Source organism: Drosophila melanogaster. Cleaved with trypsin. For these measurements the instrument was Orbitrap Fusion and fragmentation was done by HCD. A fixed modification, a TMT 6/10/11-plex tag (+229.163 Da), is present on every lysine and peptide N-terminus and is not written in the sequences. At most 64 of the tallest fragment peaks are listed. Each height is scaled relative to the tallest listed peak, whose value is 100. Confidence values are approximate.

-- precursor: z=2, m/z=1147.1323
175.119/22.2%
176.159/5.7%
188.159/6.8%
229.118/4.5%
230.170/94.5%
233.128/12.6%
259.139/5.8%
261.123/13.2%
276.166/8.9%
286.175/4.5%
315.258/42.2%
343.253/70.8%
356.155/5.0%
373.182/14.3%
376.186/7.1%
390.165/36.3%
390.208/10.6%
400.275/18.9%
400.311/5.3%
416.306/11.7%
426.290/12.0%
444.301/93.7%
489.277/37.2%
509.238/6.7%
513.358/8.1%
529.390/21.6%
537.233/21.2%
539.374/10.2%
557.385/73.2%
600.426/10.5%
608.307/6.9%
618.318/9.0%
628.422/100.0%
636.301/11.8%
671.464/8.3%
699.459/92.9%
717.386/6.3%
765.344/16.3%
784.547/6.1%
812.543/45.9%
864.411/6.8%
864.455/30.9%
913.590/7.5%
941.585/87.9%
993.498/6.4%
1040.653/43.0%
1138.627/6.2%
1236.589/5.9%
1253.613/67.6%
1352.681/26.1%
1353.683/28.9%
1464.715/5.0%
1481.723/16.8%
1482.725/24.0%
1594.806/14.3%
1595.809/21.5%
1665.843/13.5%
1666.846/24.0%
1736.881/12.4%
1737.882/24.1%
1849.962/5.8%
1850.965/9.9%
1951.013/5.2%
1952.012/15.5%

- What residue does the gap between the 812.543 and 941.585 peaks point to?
  The peaks are 129.042 apart, matching glutamate (E) with residue mass 129.043.

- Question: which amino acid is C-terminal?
  R, that is, arginine.

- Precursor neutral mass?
  M = (m/z − 1.00728) × 2 = 2292.250 Da.

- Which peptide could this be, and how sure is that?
  LTLAALEVPYEFVEVNTR (99%)

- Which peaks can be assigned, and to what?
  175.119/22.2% y1
176.159/5.7% ?
188.159/6.8% ?
229.118/4.5% internal-EV
230.170/94.5% cleaved tag
233.128/12.6% internal-PY-CO
259.139/5.8% y2-NH3
261.123/13.2% internal-PY
276.166/8.9% y2
286.175/4.5% internal-TLA
315.258/42.2% a1
343.253/70.8% b1
356.155/5.0% ?
373.182/14.3% y3-NH3
376.186/7.1% internal-EFV
390.165/36.3% internal-PYE
390.208/10.6% y3
400.275/18.9% ?
400.311/5.3% ?
416.306/11.7% a2
426.290/12.0% b2-H2O
444.301/93.7% b2
489.277/37.2% y4
509.238/6.7% ?
513.358/8.1% ?
529.390/21.6% a3
537.233/21.2% internal-PYEF
539.374/10.2% b3-H2O
557.385/73.2% b3
600.426/10.5% a4
608.307/6.9% ?
618.318/9.0% y5
628.422/100.0% b4
636.301/11.8% internal-PYEFV
671.464/8.3% a5
699.459/92.9% b5
717.386/6.3% y6
765.344/16.3% internal-PYEFVE
784.547/6.1% a6
812.543/45.9% b6
864.411/6.8% ?
864.455/30.9% y7
913.590/7.5% a7
941.585/87.9% b7
993.498/6.4% y8
1040.653/43.0% b8
1138.627/6.2% parent-NH3^2+
1236.589/5.9% y10-NH3
1253.613/67.6% y10
1352.681/26.1% y11
1353.683/28.9% y11 13C
1464.715/5.0% ?
1481.723/16.8% y12
1482.725/24.0% y12 13C
1594.806/14.3% y13
1595.809/21.5% y13 13C
1665.843/13.5% y14
1666.846/24.0% y14 13C
1736.881/12.4% y15
1737.882/24.1% y15 13C
1849.962/5.8% y16
1850.965/9.9% y16 13C
1951.013/5.2% y17
1952.012/15.5% ?

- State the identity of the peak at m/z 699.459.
  What appears at m/z 699.459 is b5, namely the first 5 residues (LTLAA), charge 1+.

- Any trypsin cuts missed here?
  No site was missed.

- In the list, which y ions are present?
  y1, y2, y3, y4, y5, y6, y7, y8, y10, y11, y12, y13, y14, y15, y16 and y17.